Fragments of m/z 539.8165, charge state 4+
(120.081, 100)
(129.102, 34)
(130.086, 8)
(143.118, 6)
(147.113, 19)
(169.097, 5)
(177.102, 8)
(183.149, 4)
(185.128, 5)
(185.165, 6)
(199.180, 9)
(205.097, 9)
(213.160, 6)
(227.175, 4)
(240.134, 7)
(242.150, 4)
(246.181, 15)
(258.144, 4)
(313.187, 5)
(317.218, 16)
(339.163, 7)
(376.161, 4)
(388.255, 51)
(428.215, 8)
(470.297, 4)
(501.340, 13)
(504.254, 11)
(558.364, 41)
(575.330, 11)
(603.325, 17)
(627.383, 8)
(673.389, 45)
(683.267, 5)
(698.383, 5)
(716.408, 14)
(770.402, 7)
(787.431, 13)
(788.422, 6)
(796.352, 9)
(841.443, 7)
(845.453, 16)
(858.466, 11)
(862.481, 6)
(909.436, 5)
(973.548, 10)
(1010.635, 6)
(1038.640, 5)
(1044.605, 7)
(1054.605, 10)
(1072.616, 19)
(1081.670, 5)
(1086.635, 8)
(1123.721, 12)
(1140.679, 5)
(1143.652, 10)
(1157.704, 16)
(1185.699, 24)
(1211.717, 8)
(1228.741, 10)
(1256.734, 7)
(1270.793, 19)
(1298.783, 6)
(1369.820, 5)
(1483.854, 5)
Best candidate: FGGNKVIEKVLIANN[Deamidated]GIAAVK (prob. 99%)
PTMs: deamidation on N15
Molecular formula: C98H166N26O28
Calculated monoisotopic mass: 2155.2365 Da
Error: +0.2 ppm
Share of listed intensity explained: 80%
Bond coverage: 18 of 20
Protein match: Acetyl-CoA carboxylase 1 (ACACA, Q13085)
Protein positions: 112-132
Observed mass: 2155.237 Da
Ions assigned: immonium F (120.081), y1-H2O (129.102), y1-NH3 (130.086), y1 (147.113), a2 (177.102), IA internal (185.128), VI-CO internal (185.165), LI-CO internal (199.180), b2 (205.097), VI internal (213.160), LI internal (227.175), EK-H2O internal (240.134), GIA internal (242.150), y2 (246.181), EK internal (258.144), GIAA internal (313.187), y3 (317.218), b4 (376.161), y4 (388.255), KVIE internal (470.297), y5 (501.340), b5 (504.254), y6 (558.364), a6 (575.330), b6 (603.325), y7 (673.389), b7 (716.408), y8-NH3 (770.402), y8 (787.431), y9-NH3 (841.443), b8 (845.453), y9 (858.466), b9 (973.548), b10-H2O (1054.605), b10 (1072.616), a11 (1157.704), b11 (1185.699), a12 (1270.793), b12 (1298.783), b13 (1369.820), b14 (1483.854)

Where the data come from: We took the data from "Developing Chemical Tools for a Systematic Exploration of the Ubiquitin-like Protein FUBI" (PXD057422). The sample was prepared from Homo sapiens. Proteins were proteolysed with trypsin. Spectra were acquired on Orbitrap Exploris 480. These are deconvoluted peaks, so an ion of higher charge, the precursor included, can appear at its 1+ m/z.